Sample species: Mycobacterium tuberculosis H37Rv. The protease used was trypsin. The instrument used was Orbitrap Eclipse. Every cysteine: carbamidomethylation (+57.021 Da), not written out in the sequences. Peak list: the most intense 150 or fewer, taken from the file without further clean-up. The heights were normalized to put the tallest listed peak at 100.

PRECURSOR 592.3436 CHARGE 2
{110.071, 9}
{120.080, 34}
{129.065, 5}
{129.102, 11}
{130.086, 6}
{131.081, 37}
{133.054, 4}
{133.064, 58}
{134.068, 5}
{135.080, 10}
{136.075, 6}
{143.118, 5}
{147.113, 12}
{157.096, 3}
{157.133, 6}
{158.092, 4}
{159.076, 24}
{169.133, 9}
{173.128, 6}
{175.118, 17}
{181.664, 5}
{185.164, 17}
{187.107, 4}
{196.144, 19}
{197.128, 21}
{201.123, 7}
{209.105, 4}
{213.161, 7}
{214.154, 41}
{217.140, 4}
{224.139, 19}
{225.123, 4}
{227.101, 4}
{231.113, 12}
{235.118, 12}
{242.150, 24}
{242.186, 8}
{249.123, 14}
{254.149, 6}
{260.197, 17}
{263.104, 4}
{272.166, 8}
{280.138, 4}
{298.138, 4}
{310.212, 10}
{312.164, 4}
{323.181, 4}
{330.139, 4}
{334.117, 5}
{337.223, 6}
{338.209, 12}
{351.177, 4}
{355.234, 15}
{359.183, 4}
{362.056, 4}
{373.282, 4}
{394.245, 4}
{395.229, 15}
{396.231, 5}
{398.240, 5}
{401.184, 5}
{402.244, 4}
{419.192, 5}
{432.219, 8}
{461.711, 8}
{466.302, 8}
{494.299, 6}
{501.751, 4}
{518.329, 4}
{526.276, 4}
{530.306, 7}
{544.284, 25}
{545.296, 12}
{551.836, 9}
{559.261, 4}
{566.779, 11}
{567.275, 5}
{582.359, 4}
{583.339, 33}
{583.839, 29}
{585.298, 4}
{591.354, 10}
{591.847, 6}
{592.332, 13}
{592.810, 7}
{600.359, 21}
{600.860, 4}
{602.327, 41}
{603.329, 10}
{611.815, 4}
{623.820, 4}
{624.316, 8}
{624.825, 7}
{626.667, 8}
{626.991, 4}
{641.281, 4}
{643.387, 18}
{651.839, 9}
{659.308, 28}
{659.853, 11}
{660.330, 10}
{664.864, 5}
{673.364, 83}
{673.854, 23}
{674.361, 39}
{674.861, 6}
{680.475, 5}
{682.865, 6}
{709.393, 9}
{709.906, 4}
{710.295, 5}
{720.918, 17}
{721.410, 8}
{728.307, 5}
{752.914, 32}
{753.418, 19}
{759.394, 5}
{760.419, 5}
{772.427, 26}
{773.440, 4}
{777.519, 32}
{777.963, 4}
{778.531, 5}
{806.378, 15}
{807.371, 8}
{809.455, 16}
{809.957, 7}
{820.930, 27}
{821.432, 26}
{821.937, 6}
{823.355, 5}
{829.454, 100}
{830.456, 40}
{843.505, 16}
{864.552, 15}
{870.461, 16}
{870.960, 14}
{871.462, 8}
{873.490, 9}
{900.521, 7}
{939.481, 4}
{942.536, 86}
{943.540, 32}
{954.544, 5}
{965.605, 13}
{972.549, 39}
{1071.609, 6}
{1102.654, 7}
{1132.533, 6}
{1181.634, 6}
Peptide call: QLIGVAGLGAER
Confidence: 99%
Calculated mass: 1182.6721 Da | Precursor error: +0.5 ppm | Cleavages seen: 8 of 11 | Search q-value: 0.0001 | Protein match: Uncharacterized protein (Rv0311, O07238) | Location: 271-282 | Observed mass: 1182.673 Da | Stretches of unproven order: Q1-L2, G9-E11
Fragment matches: 175.118 (y1) | 432.219 (y4) | 545.296 (y5) | 602.327 (y6) | 673.364 (y7) | 772.427 (y8) | 829.454 (y9) | 942.536 (y10) | 242.150 (b2) | 355.234 (b3) | 582.359 (b6) | 158.092 (y1-NH3) | 585.298 (y6-NH3) | 224.139 (b2-H2O) | 225.123 (b2-NH3) | 337.223 (b3-H2O) | 338.209 (b3-NH3) | 394.245 (b4-H2O) | 395.229 (b4-NH3) | 494.299 (b5-NH3) | 214.154 (a2) | 583.339 (p-H2O^2+) | 396.231 (b4-NH3 M+1) | 583.839 (p-H2O^2+ M+1) | 603.329 (y6 M+1) | 674.361 (y7 M+1) | 830.456 (y9 M+1) | 943.540 (y10 M+1)
Likely also present: IVESILQAGVR, charge 2, m/z 592.86; its peaks: 213.161 (b2) | 402.244 (y4) | 530.306 (y5) | 643.387 (y6) | 843.505 (y8) | 972.549 (y9) | 1071.609 (y10)